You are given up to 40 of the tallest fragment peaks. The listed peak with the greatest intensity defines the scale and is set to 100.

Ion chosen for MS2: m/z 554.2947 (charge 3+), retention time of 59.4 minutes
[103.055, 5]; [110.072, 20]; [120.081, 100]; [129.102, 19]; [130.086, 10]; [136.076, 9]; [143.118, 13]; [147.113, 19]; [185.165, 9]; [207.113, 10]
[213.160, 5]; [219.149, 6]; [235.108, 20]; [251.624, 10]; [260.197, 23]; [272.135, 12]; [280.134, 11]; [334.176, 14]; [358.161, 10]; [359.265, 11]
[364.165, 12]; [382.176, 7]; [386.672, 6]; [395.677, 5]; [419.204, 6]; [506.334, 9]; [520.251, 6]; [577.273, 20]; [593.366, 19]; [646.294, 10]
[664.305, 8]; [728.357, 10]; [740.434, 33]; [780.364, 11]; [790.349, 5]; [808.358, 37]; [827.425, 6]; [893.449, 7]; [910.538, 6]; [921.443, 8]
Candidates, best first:
* RDFTGSSGLFSFVLK: 0.99
Modified residues: none
Elemental formula: C77H117N19O22
Calculated mass: 1659.8621 Da
Precursor error: +0.1 ppm
Matched intensity: 85%
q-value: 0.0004
Protein match: Cystathionine beta-lyase MetC (metC, P06721)
Position in protein: 302-316
Order not fixed by the main ion series: R1-D2
Assignments: immonium F 120.081 | y1-H2O 129.102 | y1-NH3 130.086 | y1 147.113 | VL-CO internal 185.165 | FS-CO internal 207.113 | VL internal 213.160 | FS internal 235.108 | b4-H2O++ 251.624 | y2 260.197 | b2 272.135 | b5-H2O++ 280.134 | SFV internal 334.176 | y3 359.265 | FSF-H2O internal 364.165 | FSF internal 382.176 | b8-H2O++ 395.677 | b3 419.204 | y4 506.334 | b4 520.251 | b5 577.273 | y5 593.366 | b6-H2O 646.294 | b6 664.305 | y6 740.434 | a8 780.364 | b8-H2O 790.349 | b8 808.358 | a9 893.449 | y8 910.538 | b9 921.443

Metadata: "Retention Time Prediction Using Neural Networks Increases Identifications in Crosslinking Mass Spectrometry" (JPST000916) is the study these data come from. Biological source: Escherichia coli. The study develops a neural network (xiRT) to predict chromatographic retention times of crosslinked peptides and uses them to rescore crosslink identifications. Data come from a DSS-crosslinked E. coli lysate separated by SEC, SCX, hSAX and reversed-phase chromatography, and from a crosslinked Fanconi anaemia monoubiquitin ligase complex separated by SCX and reversed phase. Recorded for this sample: strain: K-12 BW25113; material: cell lysate (soluble high molecular weight proteome); treatment: crosslinked with disuccinimidyl suberate; extract: SEC fractions pooled, SCX and hSAX fractionation; fraction: SCX 18, hSAX 10. Cleavage enzyme: trypsin. Spectra were acquired on Q Exactive.